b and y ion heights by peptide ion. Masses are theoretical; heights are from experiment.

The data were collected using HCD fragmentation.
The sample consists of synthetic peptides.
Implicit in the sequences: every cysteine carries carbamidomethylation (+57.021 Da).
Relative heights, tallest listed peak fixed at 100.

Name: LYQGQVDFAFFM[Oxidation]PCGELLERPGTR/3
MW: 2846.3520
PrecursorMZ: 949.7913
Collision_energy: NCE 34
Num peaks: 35
175.119 37 y1
276.167 4 y2
277.155 56 b2
293.675 10 y5++
333.188 4 y3
405.213 31 b3
414.738 3 y7++
430.241 95 y4
462.235 16 b4
471.280 11 y8++
535.801 3 y9++
586.342 45 y5
590.293 10 b5
644.327 11 y11++
689.362 5 b6
692.854 100 y12++
715.385 3 y6
766.371 17 y13++
804.389 2 b7
828.469 4 y7
839.906 23 y14++
913.440 27 y15++
941.553 11 y8
948.958 27 y16++
1022.493 49 y17++
1022.494 49 b9
1080.006 37 y18++
1127.617 6 y10
1129.540 30 y19++
1193.570 7 y20++
1222.080 28 y21++
1286.110 7 y22++
1286.604 9 b22++
1287.647 5 y11
1384.700 16 y12

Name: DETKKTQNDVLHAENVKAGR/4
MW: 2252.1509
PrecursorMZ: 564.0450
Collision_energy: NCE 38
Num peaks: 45
175.119 21 y1
216.140 6 y4++
232.140 12 y2
245.077 46 b2
265.674 4 y5++
303.178 68 y3
322.696 7 y6++
327.846 17 y9+++
346.124 6 b3
365.540 6 y10+++
387.217 5 y7++
398.563 4 y11+++
422.735 27 y8++
431.272 69 y4
470.572 11 b12+++
473.235 5 b8++
491.265 100 y9++
494.251 2 b13+++
530.341 17 y5
530.749 23 b9++
537.265 8 b14+++
547.807 32 y10++
575.280 5 b15+++
580.283 5 b10++
593.987 16 y16+++
597.341 11 y11++
602.314 5 b5
644.384 37 y6
654.855 11 y12++
670.368 11 y18+++
703.362 5 b6
705.355 7 b12++
711.876 12 y13++
740.873 5 b13++
773.426 44 y7
775.905 3 y14++
805.394 3 b14++
826.429 17 y15++
831.421 3 b7
844.464 72 y8
862.416 4 b15++
890.477 9 y16++
981.522 21 y9
1060.491 3 b9
1094.607 7 y10

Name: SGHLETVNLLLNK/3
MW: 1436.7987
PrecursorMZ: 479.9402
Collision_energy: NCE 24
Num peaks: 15
147.113 32 y1
261.156 27 y2
313.151 11 b6++
357.729 11 y6++
374.240 100 y3
395.204 10 b4
419.706 22 b8++
487.324 91 y4
524.246 18 b5
600.408 52 y5
625.294 81 b6
714.451 91 y6
724.362 26 b7
838.405 44 b8
951.489 15 b9

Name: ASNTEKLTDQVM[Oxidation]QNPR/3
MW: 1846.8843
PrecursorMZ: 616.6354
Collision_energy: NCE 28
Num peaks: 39
159.076 25 b2
175.119 5 y1
257.640 1 y4++
272.172 39 y2
273.119 4 b3
331.158 23 y5++
374.167 7 b4
380.692 21 y6++
386.215 25 y3
423.222 2 b8++
444.721 5 y7++
480.735 9 b9++
502.235 3 y8++
503.210 5 b5
514.273 55 y4
544.765 16 b10++
552.759 2 y9++
594.299 6 b11++
609.301 1 y10++
631.305 2 b6
661.309 100 y5
667.816 2 b12++
673.348 11 y11++
737.870 14 y12++
744.389 8 b7
760.377 26 y6
788.393 20 y13++
837.394 8 b15++
845.415 29 y14++
845.436 29 b8
888.436 7 y7
888.931 7 y15++
960.463 12 b9
1003.463 5 y8
1088.522 17 b10
1104.510 4 y9
1187.590 4 b11
1217.594 3 y10
1334.626 1 b12

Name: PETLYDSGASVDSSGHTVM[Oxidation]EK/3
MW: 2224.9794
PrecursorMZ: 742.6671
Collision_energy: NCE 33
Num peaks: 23
147.113 27 y1
227.103 100 b2
276.155 9 y2
328.150 84 b3
380.687 11 y6++
423.191 22 y3
441.234 23 b4
496.229 10 y9++
553.743 13 y10++
623.307 19 y5
646.793 10 y12++
710.822 14 y14++
719.325 21 b6
754.338 19 y15++
760.366 12 y6
811.852 11 y16++
817.387 24 y7
863.378 12 b8
893.383 18 y17++
904.419 19 y8
991.451 17 y9
1106.478 48 y10
1292.579 16 y12

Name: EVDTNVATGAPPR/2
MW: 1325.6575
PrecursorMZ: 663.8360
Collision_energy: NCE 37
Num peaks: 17
175.119 14 y1
229.118 6 b2
272.172 6 y2
344.145 4 b3
369.224 52 y3
440.262 8 y4
445.193 2 b4
497.283 30 y5
559.236 3 b5
598.331 47 y6
658.304 2 b6
669.368 100 y7
768.436 29 y8
882.479 26 y9
983.527 16 y10
1055.500 1 b11
1098.554 30 y11

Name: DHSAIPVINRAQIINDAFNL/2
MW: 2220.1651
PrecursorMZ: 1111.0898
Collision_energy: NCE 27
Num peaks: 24
132.102 3 y1
246.145 5 y2
253.093 37 b2
340.125 14 b3
393.213 5 y3
411.162 77 b4
524.246 100 b5
651.849 3 b12++
693.320 5 y6
720.367 5 b7
806.404 5 y7
833.452 4 b8
879.468 12 b16++
914.987 16 b17++
988.521 13 b18++
1045.542 13 b19++
1103.596 12 b10
1174.633 4 b11
1302.691 5 b12
1388.728 9 y12
1415.775 9 b13
1528.859 11 b14
1697.933 54 y15
1811.017 4 y16

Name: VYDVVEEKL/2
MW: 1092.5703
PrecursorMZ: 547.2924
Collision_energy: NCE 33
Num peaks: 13
132.102 4 y1
260.197 60 y2
263.139 39 b2
378.166 100 b3
389.239 40 y3
477.234 15 b4
497.758 1 y8++
518.282 41 y4
576.303 2 b5
617.350 55 y5
716.419 33 y6
831.446 99 y7
994.509 44 y8

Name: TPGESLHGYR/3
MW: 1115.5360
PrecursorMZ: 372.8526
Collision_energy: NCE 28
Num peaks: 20
175.119 7 y1
199.108 5 b2
256.129 2 b3
266.635 30 y4++
323.177 6 y5++
338.182 6 y2
361.677 1 b7++
366.693 19 y6++
385.172 1 b4
395.204 56 y3
431.214 9 y7++
459.725 100 y8++
472.204 1 b5
508.251 44 y9++
532.263 35 y4
585.288 1 b6
645.347 6 y5
732.379 13 y6
861.421 3 y7
918.443 10 y8

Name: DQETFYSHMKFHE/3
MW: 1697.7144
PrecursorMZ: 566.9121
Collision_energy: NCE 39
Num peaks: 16
148.060 37 y1
244.093 43 b2
285.119 100 y2
373.135 3 b3
414.695 16 y6++
432.188 17 y3
458.211 22 y7++
539.742 30 y8++
560.283 21 y4
613.277 20 y9++
663.800 7 y10++
691.323 23 y5
776.338 4 b12++
828.382 12 y6
915.414 16 y7
1078.477 7 y8

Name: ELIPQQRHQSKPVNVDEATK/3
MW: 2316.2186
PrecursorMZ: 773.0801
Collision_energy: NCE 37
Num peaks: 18
147.113 14 y1
243.134 100 b2
248.160 22 y2
319.198 11 y3
448.240 21 y4
486.753 7 y9++
563.267 14 y5
594.317 7 y11++
662.336 9 y6
776.378 20 y7
865.489 5 b7
875.447 4 y8
932.985 5 y16++
972.500 74 y9
981.511 70 y17++
1100.595 4 y10
1187.627 9 y11
1345.734 5 b11

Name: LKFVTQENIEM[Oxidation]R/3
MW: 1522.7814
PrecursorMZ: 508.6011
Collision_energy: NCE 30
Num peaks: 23
175.119 10 y1
242.186 25 b2
282.644 6 y4++
295.189 3 b5++
322.154 33 y2
359.218 4 b6++
389.255 12 b3
423.740 2 b7++
451.197 100 y3
468.216 1 y7++
480.761 2 b8++
488.323 18 b4
518.740 5 y8++
564.281 40 y4
589.371 9 b5
678.324 50 y5
705.856 7 y11++
717.429 12 b6
807.367 32 y6
846.472 9 b7
935.425 4 y7
960.515 19 b8
1036.473 8 y8